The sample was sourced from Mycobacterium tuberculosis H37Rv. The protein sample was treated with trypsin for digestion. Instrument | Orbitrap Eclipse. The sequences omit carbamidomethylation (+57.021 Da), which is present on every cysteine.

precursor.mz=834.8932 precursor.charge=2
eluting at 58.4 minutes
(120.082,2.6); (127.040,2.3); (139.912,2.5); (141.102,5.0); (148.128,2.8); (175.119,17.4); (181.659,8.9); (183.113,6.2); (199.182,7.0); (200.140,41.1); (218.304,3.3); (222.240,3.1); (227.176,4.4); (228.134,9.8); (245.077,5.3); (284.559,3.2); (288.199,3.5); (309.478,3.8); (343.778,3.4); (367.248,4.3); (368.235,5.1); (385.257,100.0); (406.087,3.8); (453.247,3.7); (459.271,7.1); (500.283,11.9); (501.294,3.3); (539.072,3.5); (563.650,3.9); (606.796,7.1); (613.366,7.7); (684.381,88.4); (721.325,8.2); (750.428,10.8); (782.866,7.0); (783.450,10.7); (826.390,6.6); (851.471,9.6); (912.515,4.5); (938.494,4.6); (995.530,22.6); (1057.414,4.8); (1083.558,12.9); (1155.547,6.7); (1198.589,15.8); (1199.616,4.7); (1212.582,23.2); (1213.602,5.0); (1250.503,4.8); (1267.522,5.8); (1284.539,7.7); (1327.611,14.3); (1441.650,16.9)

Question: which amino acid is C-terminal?
Residue: arginine (R).

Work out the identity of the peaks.
mz,ion
175.12,y1
288.20,y2
385.26,y3
500.28,y4
613.37,y5
750.43,y6
851.47,y7
938.49,y8
995.53,y9
1155.55,y10
1212.58,y11
606.80,y11 2+
1327.61,y12
1441.65,y13
721.33,y13 2+
228.13,b2
1284.54,b12
367.25,y3-H2O
368.24,y3-NH3
1267.52,b12-NH3
200.14,a2
826.39,parent-NH3 2+

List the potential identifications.
NINDGCGSTHLDPLR
Match probability: 0.99